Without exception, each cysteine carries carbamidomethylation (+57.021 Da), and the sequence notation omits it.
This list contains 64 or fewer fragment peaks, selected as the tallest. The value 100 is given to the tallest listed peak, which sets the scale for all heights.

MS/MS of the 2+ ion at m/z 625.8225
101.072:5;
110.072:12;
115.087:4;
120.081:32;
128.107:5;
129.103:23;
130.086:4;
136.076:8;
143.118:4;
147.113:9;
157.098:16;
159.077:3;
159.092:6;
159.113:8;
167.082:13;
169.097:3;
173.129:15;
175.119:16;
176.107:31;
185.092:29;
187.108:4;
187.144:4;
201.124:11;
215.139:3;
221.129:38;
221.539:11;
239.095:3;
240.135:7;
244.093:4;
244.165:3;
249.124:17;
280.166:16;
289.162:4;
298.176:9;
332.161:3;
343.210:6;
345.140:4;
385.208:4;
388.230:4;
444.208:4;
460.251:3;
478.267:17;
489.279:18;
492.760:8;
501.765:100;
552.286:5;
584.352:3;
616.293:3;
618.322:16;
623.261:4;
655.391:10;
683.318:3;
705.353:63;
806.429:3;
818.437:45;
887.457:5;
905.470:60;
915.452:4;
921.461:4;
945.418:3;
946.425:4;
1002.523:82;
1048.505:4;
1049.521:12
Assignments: 175.119 y1, 289.162 y2, 388.230 y3, 489.279 y4, 618.322 y5, 705.353 y6, 818.437 y7, 905.470 y8, 1002.523 y9, 501.765 y9++, 552.286 y10++, 249.124 b2, 887.457 y8-H2O, 492.760 y9-H2O++, 221.129 a2, 157.098 internal PS-CO, 167.082 internal PS-H2O, 173.129 internal SL-CO, 185.092 internal PS, 201.124 internal SL, 280.166 internal PSL-H2O, 298.176 internal PSL, 385.208 internal PSLS, 444.208 internal ETVN, 120.081 Imm-F
Likeliest peptide: FTPSLSETVNR - 99%
Molecular formula: C54H87N15O19 | Monoisotopic mass: 1249.6303 Da | Protein match: Nuclear pore complex protein Nup205 (NUP205, Q92621) | Residues: 1782-1792 | Species: Homo sapiens | Precursor neutral mass: 1249.630 Da

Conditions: The sample derives from Homo sapiens. The spectra were recorded with HCD fragmentation.